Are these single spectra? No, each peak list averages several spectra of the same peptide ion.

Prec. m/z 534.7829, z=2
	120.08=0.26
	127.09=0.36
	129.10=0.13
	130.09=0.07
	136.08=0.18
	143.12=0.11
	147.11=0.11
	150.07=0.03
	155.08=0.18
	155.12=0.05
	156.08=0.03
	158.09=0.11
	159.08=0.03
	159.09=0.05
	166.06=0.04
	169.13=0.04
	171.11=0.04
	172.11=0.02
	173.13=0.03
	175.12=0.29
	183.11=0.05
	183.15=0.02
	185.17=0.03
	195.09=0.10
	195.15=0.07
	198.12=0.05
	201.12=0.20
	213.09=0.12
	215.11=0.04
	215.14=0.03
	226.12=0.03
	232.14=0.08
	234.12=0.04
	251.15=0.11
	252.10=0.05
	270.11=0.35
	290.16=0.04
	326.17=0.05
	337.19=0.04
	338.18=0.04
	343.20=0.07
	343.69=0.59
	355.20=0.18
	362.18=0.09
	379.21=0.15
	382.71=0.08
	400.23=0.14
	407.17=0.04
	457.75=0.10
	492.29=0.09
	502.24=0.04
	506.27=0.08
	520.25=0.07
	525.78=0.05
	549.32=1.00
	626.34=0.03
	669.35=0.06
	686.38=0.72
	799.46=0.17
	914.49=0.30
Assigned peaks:
- 175.12: y1 +R
- 232.14: y2 +G
- 379.21: y3 +F
- 492.29: y4 +L
- 549.32: y5 +G
- 686.38: y6 +H
- 343.69: y6++
- 799.46: y7 +L
- 400.23: y7++
- 914.49: y8 +N[+0.9840]
- 457.75: y8++
- 506.27: y9++ +P
- 155.08: b2 +GP
- 270.11: b3 +N[+0.9840]
- 520.25: b5 +LH
- 158.09: y1-NH3
- 215.11: y2-NH3
- 362.18: y3-NH3
- 669.35: y6-NH3
- 252.10: b3-H2O
- 502.24: b5-H2O
- 127.09: a2
- 525.78: precursor-H2O++
- 143.12: internal GL-CO
- 171.11: internal GL
- 195.09: internal HG
- 213.09: internal PN[+0.9840]
- 251.15: internal LH
- 326.17: internal PN[+0.9840]L
- 120.08: immonium F
Possible sequences:
1) GPN[+0.9840]LHGLFGR | 99%
Calculated monoisotopic mass: 1067.5512 Da; Intensity explained: 76%

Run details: The sample derives from Escherichia coli. Fragmented by HCD.